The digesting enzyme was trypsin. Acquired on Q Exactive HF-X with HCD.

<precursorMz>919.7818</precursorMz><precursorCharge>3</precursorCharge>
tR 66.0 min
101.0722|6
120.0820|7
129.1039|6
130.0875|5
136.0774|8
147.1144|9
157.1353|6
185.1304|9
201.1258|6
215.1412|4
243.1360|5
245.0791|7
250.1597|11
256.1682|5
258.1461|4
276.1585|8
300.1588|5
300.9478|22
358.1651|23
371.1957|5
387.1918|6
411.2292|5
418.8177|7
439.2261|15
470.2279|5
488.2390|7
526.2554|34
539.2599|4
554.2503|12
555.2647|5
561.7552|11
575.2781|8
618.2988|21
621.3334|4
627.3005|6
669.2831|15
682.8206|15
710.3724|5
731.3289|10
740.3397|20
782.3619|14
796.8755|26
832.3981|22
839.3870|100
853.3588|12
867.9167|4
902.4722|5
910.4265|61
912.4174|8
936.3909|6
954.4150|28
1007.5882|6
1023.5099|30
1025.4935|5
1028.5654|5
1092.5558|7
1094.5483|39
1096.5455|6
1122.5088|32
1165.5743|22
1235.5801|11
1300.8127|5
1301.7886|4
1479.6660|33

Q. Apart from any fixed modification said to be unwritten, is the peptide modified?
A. No modification to report.

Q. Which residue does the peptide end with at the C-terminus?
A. Lysine (K).

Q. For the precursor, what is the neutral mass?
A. First m/z − 1.00728, then × 3: 2756.324 Da.

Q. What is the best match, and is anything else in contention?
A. SPTTTSYDTPALEDLAAIAGLDDYEK [95%]

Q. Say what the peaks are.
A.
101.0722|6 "none"
120.0820|7 "none"
129.1039|6 "y1-H2O"
130.0875|5 "y1-NH3"
136.0774|8 "immonium Y"
147.1144|9 "y1"
157.1353|6 "AL-CO internal"
185.1304|9 "AL internal"
201.1258|6 "none"
215.1412|4 "LE-CO internal"
243.1360|5 "LE internal"
245.0791|7 "ED internal"
250.1597|11 "none"
256.1682|5 "LAA internal"
258.1461|4 "a3"
276.1585|8 "y2"
300.1588|5 "PTT internal"
300.9478|22 "none"
358.1651|23 "LED internal"
371.1957|5 "DLAA internal"
387.1918|6 "b4"
411.2292|5 "PALE internal"
418.8177|7 "none"
439.2261|15 "y3"
470.2279|5 "b5-H2O"
488.2390|7 "b5"
526.2554|34 "PALED internal"
539.2599|4 "y10-NH3²⁺"
554.2503|12 "y4"
555.2647|5 "none"
561.7552|11 "none"
575.2781|8 "b6"
618.2988|21 "none"
621.3334|4 "none"
627.3005|6 "none"
669.2831|15 "y5"
682.8206|15 "none"
710.3724|5 "none"
731.3289|10 "none"
740.3397|20 "none"
782.3619|14 "y6"
796.8755|26 "none"
832.3981|22 "none"
839.3870|100 "y7"
853.3588|12 "b8"
867.9167|4 "none"
902.4722|5 "y17²⁺"
910.4265|61 "y8"
912.4174|8 "none"
936.3909|6 "none"
954.4150|28 "b9"
1007.5882|6 "none"
1023.5099|30 "y9"
1025.4935|5 "none"
1028.5654|5 "none"
1092.5558|7 "none"
1094.5483|39 "y10"
1096.5455|6 "none"
1122.5088|32 "b11"
1165.5743|22 "y11"
1235.5801|11 "b12"
1300.8127|5 "none"
1301.7886|4 "none"
1479.6660|33 "b14"

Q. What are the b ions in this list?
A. b4, b5, b6, b8, b9, b11, b12 and b14.

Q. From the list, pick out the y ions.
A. y1, y2, y3, y4, y5, y6, y7, y8, y9, y10, y11 and y17.